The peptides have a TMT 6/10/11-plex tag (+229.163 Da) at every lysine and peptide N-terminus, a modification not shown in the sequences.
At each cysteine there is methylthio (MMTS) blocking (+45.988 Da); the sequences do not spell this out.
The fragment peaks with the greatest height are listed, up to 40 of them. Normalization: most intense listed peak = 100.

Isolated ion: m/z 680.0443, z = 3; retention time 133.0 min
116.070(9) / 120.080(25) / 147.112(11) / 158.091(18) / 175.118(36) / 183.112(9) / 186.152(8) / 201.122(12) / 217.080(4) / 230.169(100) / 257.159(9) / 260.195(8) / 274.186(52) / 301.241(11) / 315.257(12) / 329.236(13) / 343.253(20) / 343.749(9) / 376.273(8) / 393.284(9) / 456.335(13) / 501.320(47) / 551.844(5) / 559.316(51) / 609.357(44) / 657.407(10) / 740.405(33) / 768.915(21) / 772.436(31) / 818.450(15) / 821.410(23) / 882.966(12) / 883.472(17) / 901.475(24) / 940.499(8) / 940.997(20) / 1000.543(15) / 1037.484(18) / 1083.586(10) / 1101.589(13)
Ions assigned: 175.118 -> y1, 274.186 -> y2, 559.316 -> y5, 821.410 -> y7, 1037.484 -> y9, 329.236 -> b1, 343.749 -> b2²⁺, 393.284 -> b3²⁺, 501.320 -> b5²⁺, 551.844 -> b6²⁺, 609.357 -> b7²⁺, 740.405 -> b9²⁺, 768.915 -> b10²⁺, 818.450 -> b11²⁺, 882.966 -> b12²⁺, 158.091 -> y1-NH3, 257.159 -> y2-NH3, 301.241 -> a1, 183.112 -> internal VT-H2O, 201.122 -> internal VT, 217.080 -> internal TD, 120.080 -> imm(F), 230.169 -> cleaved tag, 883.472 -> b12²⁺ iso1
Top candidate: VKVTDTDFDGVEVR (prob. 0.99)
Mods: only the fixed ones
Error: -1.8 ppm
Observed mass: 2037.111 Da
Stretches of unproven order: T4-D5, F8-D9

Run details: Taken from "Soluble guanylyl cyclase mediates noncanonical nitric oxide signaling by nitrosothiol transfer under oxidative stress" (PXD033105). The study covers Mus musculus and Rattus norvegicus. The sample was digested using trypsin. Instrument | Q Exactive HF.